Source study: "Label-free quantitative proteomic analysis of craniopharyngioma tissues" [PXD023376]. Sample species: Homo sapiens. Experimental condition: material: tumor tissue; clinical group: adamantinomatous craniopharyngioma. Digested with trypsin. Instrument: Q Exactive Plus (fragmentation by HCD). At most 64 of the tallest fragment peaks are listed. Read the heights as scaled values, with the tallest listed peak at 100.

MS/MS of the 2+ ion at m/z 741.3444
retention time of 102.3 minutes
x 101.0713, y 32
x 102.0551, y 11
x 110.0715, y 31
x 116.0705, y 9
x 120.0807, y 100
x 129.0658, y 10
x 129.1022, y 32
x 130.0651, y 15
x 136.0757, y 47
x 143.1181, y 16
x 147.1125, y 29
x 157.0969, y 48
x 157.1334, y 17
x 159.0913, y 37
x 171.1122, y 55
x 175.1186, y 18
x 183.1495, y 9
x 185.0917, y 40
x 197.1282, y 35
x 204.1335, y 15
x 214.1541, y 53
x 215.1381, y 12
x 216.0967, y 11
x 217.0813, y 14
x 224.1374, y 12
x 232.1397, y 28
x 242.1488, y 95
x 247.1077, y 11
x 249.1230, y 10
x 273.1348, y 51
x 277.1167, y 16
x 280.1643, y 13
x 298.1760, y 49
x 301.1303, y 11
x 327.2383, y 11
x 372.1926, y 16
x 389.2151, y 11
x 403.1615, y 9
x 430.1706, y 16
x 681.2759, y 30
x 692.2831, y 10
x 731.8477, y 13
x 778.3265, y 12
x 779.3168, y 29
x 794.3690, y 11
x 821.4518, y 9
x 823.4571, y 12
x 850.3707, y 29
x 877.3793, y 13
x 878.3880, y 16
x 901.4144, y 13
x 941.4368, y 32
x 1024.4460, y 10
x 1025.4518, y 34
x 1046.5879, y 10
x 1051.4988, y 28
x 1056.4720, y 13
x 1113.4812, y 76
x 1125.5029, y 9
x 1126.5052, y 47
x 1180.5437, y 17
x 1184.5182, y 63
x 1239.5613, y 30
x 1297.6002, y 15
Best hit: SPLAGDFISMQC(cam)R, 0.99
Monoisotopic mass: 1480.6803 Da
Backbone bonds with an ion: 7 of 12
Taxon: Homo sapiens
What each peak is:
175.1186 y1
681.2759 y5
794.3690 y6
941.4368 y7
1113.4812 y9
1184.5182 y10
1297.6002 y11
185.0917 b2
298.1760 b3
280.1643 b3-H2O
157.0969 a2
242.1488 internal LAG
101.0713 imm Q
120.0807 imm F